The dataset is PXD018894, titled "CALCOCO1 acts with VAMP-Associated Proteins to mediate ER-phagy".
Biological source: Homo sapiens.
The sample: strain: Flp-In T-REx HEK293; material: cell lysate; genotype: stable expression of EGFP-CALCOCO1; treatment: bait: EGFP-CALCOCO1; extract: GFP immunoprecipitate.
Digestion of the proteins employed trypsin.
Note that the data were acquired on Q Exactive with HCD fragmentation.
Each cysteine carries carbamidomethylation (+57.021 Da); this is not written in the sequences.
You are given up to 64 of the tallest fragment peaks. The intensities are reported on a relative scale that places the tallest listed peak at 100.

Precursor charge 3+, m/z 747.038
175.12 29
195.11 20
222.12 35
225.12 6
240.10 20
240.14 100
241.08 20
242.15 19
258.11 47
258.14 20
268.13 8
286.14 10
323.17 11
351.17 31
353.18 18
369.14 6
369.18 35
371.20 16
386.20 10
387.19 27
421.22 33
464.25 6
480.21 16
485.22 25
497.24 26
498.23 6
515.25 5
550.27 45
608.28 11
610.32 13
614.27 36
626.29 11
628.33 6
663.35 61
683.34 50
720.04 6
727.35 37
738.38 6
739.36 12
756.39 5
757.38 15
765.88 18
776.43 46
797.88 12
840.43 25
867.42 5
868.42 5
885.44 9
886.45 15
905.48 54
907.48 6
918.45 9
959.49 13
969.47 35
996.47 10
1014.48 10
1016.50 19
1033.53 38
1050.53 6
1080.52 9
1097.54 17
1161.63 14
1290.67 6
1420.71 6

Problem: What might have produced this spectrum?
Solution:
  EKEQLQEEKQELLEYM(ox)R	almost certain, 99%

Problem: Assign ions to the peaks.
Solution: 240.14 b2-H2O, 663.35 y5-CH4SO, 905.48 y7-CH4SO, 258.11 int. EQ, 776.43 y6-CH4SO, 550.27 y4-CH4SO, 1033.53 y8-CH4SO, 727.35 y5, 614.27 y4, 369.18 b3-H2O, 969.47 y7, 421.22 y3-CH4SO, 175.12 y1, 387.19 b3, 497.24 b4-H2O, 485.22 y3, 840.43 y6, 258.14 b2, 240.10 int. EQ-H2O, 242.15 int. QL, 353.18 int. EQL-H2O, 1097.54 y8, 371.20 int. EQL, 1161.63 y9-CH4SO, 610.32 b5-H2O, 959.49 b15++, 739.36 b6-NH3, 797.88 y12-NH3++, 996.47 b8-H2O, 386.20 int. KEQ, 1014.48 b8, 885.44 b7, 918.45 y14-NH3++, 1080.52 y8-NH3, 738.38 b6-H2O, 628.33 b5, 868.42 b7-NH3, 756.39 b6, 867.42 b7-H2O, 515.25 b4

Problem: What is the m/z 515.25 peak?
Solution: The ion observed at m/z 515.25 is b4. It represents the first 4 residues (EKEQ), charge 1+.

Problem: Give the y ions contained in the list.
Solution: y1, y3, y4, y5, y6, y7 and y8.

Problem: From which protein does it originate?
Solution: Calcium-binding and coiled-coil domain-containing protein 1 (CALCOCO1, Q9P1Z2), residues 485 to 501.